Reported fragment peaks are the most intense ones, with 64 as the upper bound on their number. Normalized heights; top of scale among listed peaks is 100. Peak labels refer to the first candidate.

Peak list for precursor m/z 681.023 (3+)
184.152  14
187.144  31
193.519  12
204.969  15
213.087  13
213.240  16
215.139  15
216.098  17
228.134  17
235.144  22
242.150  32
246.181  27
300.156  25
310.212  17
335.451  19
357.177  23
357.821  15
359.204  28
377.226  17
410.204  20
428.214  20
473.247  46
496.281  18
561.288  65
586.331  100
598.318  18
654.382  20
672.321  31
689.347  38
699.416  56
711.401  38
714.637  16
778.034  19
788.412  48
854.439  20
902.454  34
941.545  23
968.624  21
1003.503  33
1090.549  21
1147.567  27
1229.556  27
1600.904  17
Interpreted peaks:
y3 +PSR 359.204
y4 +N 473.247
y5 +L 586.331
y6 +L 699.416
y8 +EL 941.545
b13 1229.556
int(GSA) 216.098
int(NLE) 357.177
Possible sequences:
- SSGPIGSASNLEELLLNPSR (confidence 90%)
Formula: C86H145N25O32
Calculated mass: 2040.0487 Da
Explained intensity: 28%
Backbone bonds with an ion: 6 of 19
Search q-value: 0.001
Source protein: Alpha-amylase family protein (CT0304, Q8KFM2)
Location: 191-210
Organism: Chlorobaculum tepidum
Measured neutral mass: 2040.047 Da
Residues the ladder does not order: S1-E12, P18-R20
Apparently also in the isolation window: AGLADILGLAGSTNVQGEEVK (3+), giving b3 242.150, y2 246.181, b5 428.214, y5 561.288, b7 654.382, y6 689.347, b8 711.401, y7 788.412, y8 902.454, y9 1003.503

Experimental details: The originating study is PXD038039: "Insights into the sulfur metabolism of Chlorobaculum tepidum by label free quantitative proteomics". Sample origin: Chlorobaculum tepidum TLS. The sample: material: extracellular sulfur globules; time: 40 hours post incubation. Protein digestion was performed with trypsin. The data were collected using HCD fragmentation.